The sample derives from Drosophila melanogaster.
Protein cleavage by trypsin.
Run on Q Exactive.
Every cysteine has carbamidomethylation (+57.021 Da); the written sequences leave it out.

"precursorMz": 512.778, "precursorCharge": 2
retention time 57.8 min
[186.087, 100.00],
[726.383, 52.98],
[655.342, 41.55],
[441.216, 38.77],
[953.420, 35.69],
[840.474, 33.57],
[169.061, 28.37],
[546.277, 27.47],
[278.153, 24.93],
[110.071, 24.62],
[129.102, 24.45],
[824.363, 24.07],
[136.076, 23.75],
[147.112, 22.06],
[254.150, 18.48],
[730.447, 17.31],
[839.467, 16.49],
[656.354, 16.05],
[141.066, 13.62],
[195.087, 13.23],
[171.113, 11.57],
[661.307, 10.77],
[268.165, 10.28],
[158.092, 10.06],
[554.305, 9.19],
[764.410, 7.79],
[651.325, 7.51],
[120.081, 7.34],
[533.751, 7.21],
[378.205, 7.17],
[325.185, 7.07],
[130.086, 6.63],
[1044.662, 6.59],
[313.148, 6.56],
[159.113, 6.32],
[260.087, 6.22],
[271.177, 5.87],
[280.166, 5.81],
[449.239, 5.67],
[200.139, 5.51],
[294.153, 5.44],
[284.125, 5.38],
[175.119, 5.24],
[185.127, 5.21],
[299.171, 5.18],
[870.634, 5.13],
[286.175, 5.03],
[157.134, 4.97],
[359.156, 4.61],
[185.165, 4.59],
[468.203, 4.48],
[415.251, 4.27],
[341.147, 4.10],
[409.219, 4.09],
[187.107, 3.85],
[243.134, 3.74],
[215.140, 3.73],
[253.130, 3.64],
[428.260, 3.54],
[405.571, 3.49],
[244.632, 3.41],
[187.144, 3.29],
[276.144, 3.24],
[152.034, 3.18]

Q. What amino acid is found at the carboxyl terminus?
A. The residue is lysine (K).

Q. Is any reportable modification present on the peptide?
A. No reportable modification.

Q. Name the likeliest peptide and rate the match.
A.
* ANIATLYMK | near certain

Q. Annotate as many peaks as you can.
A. 147.112 y1 | 278.153 y2 | 441.216 y3 | 554.305 y4 | 655.342 y5 | 726.383 y6 | 839.467 y7 | 186.087 b2 | 299.171 b3 | 129.102 y1-H2O | 130.086 y1-NH3 | 169.061 b2-NH3 | 158.092 a2 | 271.177 a3 | 157.134 int IA-CO | 185.127 int IA | 187.144 int TL-CO | 215.140 int TL | 268.165 int IAT-H2O | 286.175 int IAT | 449.239 int ATLY | 136.076 immonium Y

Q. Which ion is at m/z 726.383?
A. m/z 726.383 is identified as y6, representing the last 6 residues (ATLYMK), charge 1+.

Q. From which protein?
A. Male fertility factor kl5 (kl-5, Q5LJN5), residues 2934 to 2942.